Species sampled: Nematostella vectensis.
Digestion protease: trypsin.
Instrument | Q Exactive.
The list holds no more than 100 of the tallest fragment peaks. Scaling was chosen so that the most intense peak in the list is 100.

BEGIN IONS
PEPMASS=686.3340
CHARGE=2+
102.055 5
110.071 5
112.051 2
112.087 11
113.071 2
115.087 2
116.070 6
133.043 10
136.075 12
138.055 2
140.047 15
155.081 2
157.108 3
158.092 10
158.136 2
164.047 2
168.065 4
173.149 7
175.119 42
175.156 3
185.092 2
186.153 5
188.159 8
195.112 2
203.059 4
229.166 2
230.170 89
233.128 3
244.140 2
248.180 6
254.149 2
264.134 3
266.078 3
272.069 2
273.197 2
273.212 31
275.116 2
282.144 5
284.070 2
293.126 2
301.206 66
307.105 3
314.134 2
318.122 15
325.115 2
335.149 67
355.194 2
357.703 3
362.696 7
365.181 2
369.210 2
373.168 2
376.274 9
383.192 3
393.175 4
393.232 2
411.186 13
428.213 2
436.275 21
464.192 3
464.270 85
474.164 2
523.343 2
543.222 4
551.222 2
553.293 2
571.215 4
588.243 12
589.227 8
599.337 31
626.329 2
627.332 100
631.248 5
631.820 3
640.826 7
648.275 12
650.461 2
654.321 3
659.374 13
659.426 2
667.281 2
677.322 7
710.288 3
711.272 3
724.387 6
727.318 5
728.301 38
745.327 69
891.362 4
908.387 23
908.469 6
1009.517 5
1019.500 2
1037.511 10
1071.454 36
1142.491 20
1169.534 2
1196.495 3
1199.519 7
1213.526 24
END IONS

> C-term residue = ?
It is arginine (R).

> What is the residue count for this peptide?
Length: 9 residues.

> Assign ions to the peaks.
175.119 (y1 +R), 335.149 (y2 +C(cam)), 464.192 (y3 +E), 551.222 (y4 +S), 648.275 (y5 +P), 745.327 (y6 +P), 373.168 (y6++), 908.387 (y7 +Y), 1071.454 (y8 +Y), 301.206 (b1 +(tmt)-A), 464.270 (b2 +Y), 627.332 (b3 +Y), 724.387 (b4 +P), 908.469 (b6 +PS), 1037.511 (b7 +E), 157.108 (y1-H2O), 158.092 (y1-NH3), 318.122 (y2-NH3), 631.248 (y5-NH3), 727.318 (y6-H2O), 728.301 (y6-NH3), 891.362 (y7-NH3), 1019.500 (b7-H2O), 273.212 (a1), 436.275 (a2), 599.337 (a3), 1009.517 (a7), 677.322 (precursor-H2O++), 185.092 (internal-PS), 195.112 (internal-PP), 264.134 (internal-PPS-H2O), 282.144 (internal-PPS), 314.134 (internal-PSE), 411.186 (internal-PPSE), 474.164 (internal-PSEC(cam)), 571.215 (internal-PPSEC(cam)), 102.055 (imm(E)), 112.087 (imm(R-NH3)), 133.043 (imm(C(cam))), 136.075 (imm(Y)), 230.170 (tag ion)

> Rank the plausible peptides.
(tmt)-AYYPPSEC(cam)R
Match probability: 99%

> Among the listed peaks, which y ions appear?
y1, y2, y3, y4, y5, y6, y7 and y8.